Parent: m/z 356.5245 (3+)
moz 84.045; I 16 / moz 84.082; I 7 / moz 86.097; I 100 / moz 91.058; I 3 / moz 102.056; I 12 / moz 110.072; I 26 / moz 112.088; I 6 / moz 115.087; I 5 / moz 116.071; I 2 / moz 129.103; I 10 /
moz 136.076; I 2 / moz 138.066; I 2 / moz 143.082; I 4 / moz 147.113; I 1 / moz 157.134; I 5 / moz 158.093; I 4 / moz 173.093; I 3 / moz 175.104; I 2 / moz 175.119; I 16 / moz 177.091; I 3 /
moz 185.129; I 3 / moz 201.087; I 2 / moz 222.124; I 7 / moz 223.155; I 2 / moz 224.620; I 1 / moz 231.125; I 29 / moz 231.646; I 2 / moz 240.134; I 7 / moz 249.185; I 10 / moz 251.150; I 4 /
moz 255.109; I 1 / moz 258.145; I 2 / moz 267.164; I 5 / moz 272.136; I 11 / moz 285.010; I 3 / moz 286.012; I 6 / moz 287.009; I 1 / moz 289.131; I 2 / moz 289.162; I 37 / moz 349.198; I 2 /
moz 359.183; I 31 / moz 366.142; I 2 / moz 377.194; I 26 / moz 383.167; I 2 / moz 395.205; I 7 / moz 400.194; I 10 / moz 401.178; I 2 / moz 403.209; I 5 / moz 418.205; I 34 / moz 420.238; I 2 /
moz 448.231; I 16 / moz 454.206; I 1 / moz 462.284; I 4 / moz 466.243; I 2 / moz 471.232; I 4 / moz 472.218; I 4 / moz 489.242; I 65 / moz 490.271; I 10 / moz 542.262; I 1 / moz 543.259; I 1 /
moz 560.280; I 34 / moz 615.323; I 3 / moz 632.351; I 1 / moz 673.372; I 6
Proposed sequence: EKHLAAENR (high, 99%)
Modifications: none
Calculated monoisotopic mass: 1066.5520 Da
Error: -0.3 ppm
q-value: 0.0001
From protein: Myosin-9 (Myh9, Q8VDD5)
Location: 859-867
Taxon: Mus musculus
Neutral mass: 1066.552 Da
Labelled peaks:
imm(E-H2O) 84.045
imm(K-NH3) 84.082
imm(L/I) 86.097
a1+ 102.056
imm(H) 110.072
imm(R-NH3) 112.088
internal AA-CO 115.087
internal AA 143.082
internal LA-CO 157.134
y1-NH3+ 158.093
internal AE-CO 173.093
y1+ 175.119
internal LA 185.129
internal AE 201.087
internal HL-CO 223.155
b2-H2O+ 240.134
internal HL 251.150
b2+ 258.145
y2-NH3+ 272.136
y2+ 289.162
b3-H2O+ 377.194
b3+ 395.205
y3-H2O+ 400.194
y3-NH3+ 401.178
y3+ 418.205
y4-H2O+ 471.232
y4-NH3+ 472.218
y4+ 489.242
y5-NH3+ 543.259
y5+ 560.280
b6-H2O+ 632.351

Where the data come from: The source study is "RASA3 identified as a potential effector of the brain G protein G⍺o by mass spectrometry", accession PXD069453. Sample species: Mus musculus. Conditions of this sample: material: whole brain lysate immunoprecipitate; treatment: control IgG IP; extract: gel plug in-gel tryptic digest. The peptides come from proteins digested with trypsin. The mass spectrometer was Q Exactive Plus.